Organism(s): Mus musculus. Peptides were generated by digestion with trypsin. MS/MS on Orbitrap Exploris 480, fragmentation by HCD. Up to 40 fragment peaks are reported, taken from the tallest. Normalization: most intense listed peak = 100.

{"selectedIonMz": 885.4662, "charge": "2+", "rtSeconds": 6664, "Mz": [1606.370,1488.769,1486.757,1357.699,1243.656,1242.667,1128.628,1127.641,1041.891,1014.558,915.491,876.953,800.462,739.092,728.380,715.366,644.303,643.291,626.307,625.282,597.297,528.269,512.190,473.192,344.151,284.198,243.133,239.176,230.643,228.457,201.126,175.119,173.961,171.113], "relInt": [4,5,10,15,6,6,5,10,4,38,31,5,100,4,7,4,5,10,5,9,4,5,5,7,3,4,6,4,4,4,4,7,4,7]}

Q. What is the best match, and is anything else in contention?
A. LGLEDDIVDPSNTLLR (prob. 99%)

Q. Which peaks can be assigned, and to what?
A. b2 171.113; y1 175.119; internal LE 243.133; b3 284.198; internal LEDD 473.192; b5 528.269; b6-H2O 625.282; b6 643.291; y7 800.462; precursor-NH3++ 876.953; y8 915.491; y9 1014.558; y10 1127.641; y11 1242.667; y12 1357.699

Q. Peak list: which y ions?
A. y1, y7, y8, y9, y10, y11 and y12.

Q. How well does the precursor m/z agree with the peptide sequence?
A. Calculation gives m/z 885.4676, hence an error of -1.6 ppm.